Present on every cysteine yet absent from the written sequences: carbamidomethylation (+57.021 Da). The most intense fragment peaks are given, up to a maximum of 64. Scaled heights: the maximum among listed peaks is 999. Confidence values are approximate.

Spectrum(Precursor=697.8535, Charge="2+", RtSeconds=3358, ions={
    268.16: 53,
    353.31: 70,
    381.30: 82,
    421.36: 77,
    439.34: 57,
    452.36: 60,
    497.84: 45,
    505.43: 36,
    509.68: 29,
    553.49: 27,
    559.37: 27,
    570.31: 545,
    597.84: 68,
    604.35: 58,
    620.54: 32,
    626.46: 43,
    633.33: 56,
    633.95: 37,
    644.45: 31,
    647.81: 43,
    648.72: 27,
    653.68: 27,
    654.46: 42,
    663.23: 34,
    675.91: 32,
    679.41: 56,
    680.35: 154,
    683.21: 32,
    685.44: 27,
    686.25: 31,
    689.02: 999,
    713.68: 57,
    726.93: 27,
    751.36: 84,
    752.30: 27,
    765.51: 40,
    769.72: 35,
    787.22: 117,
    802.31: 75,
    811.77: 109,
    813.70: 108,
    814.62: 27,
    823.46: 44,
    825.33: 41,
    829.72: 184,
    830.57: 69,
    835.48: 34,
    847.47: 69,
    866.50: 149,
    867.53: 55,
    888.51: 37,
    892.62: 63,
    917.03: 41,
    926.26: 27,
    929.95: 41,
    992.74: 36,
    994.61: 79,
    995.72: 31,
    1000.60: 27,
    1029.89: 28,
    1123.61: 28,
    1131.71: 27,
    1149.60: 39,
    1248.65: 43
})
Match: EAAEKDFVQMVK, 99%
Mods: none | Chemical formula: C61H99N15O20S | Monoisotopic mass: 1393.6912 Da | Intensity explained: 34% | Bond coverage: 7 of 11 | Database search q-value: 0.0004 | Protein match: S1 RNA binding domain protein (NWMN_1969, A0A0H3KHW5) | Protein positions: 355-366 | Species: Staphylococcus aureus | Observed mass: 1393.692 Da | Residues whose order the peaks leave open: E1-A3, Q9-M10, V11-K12
Fragment ions: y(4) = 505.43, y(5) = 604.35, b(6) = 644.45, prec-H2O 2+ = 689.02, y(6) = 751.36, y(6) isotope = 752.30, y(7) = 866.50, y(7) isotope = 867.53, y(8) = 994.61, y(8) isotope = 995.72, b(9)-H2O = 1000.60, y(9) = 1123.61, b(10) = 1149.60

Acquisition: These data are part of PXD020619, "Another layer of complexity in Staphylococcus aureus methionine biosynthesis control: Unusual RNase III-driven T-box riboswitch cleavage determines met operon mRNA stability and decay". The sample derives from Staphylococcus aureus subsp. aureus str. Newman. For digestion, trypsin was used. The data were collected using CID fragmentation. Fragment m/z values are accurate only to about 0.5.